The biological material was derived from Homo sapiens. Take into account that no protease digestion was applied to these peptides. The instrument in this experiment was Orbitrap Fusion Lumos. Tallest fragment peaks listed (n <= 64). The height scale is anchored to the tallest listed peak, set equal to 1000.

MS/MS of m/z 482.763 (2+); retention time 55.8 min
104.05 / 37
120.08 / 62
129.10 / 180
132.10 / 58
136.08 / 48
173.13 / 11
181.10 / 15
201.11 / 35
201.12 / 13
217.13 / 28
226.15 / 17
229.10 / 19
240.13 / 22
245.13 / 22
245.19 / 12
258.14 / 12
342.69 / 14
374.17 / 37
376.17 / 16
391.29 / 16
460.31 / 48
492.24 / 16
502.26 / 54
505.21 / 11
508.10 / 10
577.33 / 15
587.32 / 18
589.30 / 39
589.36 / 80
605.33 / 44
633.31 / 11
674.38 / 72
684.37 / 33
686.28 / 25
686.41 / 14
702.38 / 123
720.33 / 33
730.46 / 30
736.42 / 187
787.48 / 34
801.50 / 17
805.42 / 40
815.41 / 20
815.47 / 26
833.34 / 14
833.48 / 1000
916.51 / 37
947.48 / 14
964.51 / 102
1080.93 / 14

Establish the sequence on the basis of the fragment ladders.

Precursor m/z = 482.763, charge = 2+, neutral mass = 963.511 Da.

y series, reading in from the C-terminus, initial value water plus a proton (19.018):
y1 132.10: +113.08 = L/I
y2 245.19: +113.09 = L/I
y4 460.31: +215.12 = a gap that could be K + S
y5 589.36: +129.05 = E
y6 736.42: +147.06 = F
y7 833.48: +97.06 = P
Gap between the last y ion and the whole peptide (MH+): 131.04 = M

From the N-terminus, the b series, with one proton (1.007) as its origin:
b2 229.10: +228.09 = a gap that could be D + L/I, or E + V, or M + P, or N + N
b3 376.17: +147.07 = F
b4 505.21: +129.04 = E
b5 633.31: +128.10 = K
b6 720.33: +87.02 = S
From: last b ion; to: whole peptide (MH+ - H2O); difference: 226.18 = a gap consistent with L/I + L/I

Peptide matched to the spectrum: MPFEKSLL, computed mass 963.510 Da. The steps do not tell L from I, so the letters chosen there are not shown by the ladders.

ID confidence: confident, 99%
Fragment ions: {"imm. M": 104.05, "imm. F": 120.08, "y1": 132.10, "internal SL-CO": 173.13, "a2": 201.11, "internal SL": 201.12, "internal PF-CO": 217.13, "b2": 229.10, "internal EK-H2O": 240.13, "internal PF": 245.13, "y2": 245.19, "internal EK": 258.14, "internal PFE": 374.17, "b3": 376.17, "y4": 460.31, "internal FEKS": 492.24, "internal PFEK": 502.26, "b4": 505.21, "internal PFEKS": 589.30, "y5": 589.36, "b5": 633.31, "internal PFEKSL": 702.38, "b6": 720.33, "y6": 736.42, "b7-H2O": 815.41, "y7": 833.48, "parent": 964.51}